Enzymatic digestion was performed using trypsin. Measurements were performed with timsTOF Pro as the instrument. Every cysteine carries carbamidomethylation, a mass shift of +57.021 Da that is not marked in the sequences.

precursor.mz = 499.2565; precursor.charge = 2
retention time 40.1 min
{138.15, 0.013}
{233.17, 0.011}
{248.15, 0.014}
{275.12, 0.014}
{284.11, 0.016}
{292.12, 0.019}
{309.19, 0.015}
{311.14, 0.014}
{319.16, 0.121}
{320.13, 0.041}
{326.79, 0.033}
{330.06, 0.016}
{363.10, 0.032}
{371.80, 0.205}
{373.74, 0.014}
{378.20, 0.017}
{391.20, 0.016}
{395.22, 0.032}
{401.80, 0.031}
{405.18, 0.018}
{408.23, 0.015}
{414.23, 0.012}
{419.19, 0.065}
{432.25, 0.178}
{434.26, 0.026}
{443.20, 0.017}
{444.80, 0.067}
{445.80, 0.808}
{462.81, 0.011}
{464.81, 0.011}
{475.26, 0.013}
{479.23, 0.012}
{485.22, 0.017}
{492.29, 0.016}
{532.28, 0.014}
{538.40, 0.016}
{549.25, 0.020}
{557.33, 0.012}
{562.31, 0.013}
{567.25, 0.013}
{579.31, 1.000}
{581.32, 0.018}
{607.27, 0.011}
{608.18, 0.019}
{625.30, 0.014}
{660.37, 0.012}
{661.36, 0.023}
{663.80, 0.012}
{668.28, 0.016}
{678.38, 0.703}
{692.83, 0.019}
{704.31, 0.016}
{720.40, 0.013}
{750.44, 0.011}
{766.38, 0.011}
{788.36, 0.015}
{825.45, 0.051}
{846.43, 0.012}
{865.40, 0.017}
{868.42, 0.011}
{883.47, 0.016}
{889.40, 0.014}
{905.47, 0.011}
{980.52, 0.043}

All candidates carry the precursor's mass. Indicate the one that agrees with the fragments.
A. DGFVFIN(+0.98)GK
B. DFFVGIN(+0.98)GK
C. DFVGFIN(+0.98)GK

The answer is A.

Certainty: 95%
Peak assignments: 579.31 is y5, 678.38 is y6, 432.25 is y4, 319.16 is y3, 419.19 is b4, 825.45 is y7, 320.13 is b3, 661.36 is y6-17, 391.20 is a4, 414.23 is y4-18